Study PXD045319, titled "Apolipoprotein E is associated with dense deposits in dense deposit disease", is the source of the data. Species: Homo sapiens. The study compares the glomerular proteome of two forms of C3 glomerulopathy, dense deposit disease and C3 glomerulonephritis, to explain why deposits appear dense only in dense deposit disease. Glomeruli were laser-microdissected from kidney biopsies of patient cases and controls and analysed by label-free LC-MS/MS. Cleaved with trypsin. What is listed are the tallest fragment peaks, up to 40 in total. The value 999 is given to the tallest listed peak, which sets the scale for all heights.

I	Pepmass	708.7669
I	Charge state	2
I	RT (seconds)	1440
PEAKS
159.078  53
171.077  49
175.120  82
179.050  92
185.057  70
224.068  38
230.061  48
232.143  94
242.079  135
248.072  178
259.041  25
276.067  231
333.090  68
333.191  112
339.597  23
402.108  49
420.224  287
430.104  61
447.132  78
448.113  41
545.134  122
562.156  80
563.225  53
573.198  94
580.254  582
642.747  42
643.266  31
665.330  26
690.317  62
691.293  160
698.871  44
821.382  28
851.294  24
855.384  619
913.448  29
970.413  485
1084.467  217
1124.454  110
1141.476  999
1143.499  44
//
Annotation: y1 +R = 175.120, y2 +G = 232.143, y3 +T = 333.191, y4 +S = 420.224, y5 +C[+57.0215] = 580.254, y7 +FQ = 855.384, y8 +D = 970.413, y10 +GN = 1141.476, b2 +DC[+57.0215] = 276.067, b3 +G = 333.090, b4 +N = 447.132, b5 +D = 562.156, y5-17 = 563.225, y6-17 = 691.293, y10-17 = 1124.454, y11-17(2+) = 642.747, b4-17 = 430.104, b5-17 = 545.134, a2 = 248.072, int. TG = 159.078
What it could be:
  DC[+57.0215]GNDFQC[+57.0215]STGR, 99%
PTMs: carbamidomethylation on C2 and carbamidomethylation on C8 | Elemental formula: C53H81N19O23S2 | Source protein: Complement component C9 (C9, P02748) | Residues: 100-111 | Species: Homo sapiens | Cleavage: one end was not made by the enzyme | Residues the ladder does not order: D1-C2, F6-Q7